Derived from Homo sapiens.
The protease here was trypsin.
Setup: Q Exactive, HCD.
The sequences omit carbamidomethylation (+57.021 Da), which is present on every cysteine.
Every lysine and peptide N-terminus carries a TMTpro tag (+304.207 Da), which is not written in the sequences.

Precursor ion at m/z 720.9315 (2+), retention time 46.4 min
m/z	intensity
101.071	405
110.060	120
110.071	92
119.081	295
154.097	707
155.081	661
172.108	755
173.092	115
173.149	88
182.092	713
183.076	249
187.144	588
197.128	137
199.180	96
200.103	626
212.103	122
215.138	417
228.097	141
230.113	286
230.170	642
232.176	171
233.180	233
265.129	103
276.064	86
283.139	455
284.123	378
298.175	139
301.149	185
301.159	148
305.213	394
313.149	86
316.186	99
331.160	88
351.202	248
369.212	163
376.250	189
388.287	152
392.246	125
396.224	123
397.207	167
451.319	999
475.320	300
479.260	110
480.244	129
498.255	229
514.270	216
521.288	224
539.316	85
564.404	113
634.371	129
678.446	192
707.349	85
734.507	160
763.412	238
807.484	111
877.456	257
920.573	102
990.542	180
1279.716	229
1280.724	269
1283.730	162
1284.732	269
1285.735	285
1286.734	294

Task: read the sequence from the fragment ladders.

For the precursor at m/z 720.9315 in charge state 2+, the neutral mass is 1439.848 Da.

y-ion series, C-terminus onward, starting at 19.018 (water plus a proton):
y1 451.319: +432.301 = K(+304.21)
y2 564.404: +113.085 = L/I
y3 678.446: +114.042 = N
y4 807.484: +129.038 = E
y5 920.573: +113.089 = L/I
Last y ion to whole peptide (MH+): 520.28 = a gap that could be D + T, or E + S, after taking off the terminal +304.21

We read the b series from the N-terminus, starting from a proton (1.007):
b1 392.246: +391.239 = S with the terminal +304.21
b2 521.288: +129.042 = E
b3 634.371: +113.083 = L/I
b4 763.412: +129.041 = E
b5 877.456: +114.044 = N
b6 990.542: +113.086 = L/I
From the last b ion up to MH+ less water: 432.30 = K(+304.21)

Matched to SELENIK, 1439.848 Da calc. The ladders do not distinguish L from I.

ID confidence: secure, 99%
Identified fragments: y1 = 451.319, y2 = 564.404, y3 = 678.446, y4 = 807.484, y5 = 920.573, b1 = 392.246, b2 = 521.288, b3 = 634.371, b4 = 763.412, b5 = 877.456, b6 = 990.542, tag ion = 305.213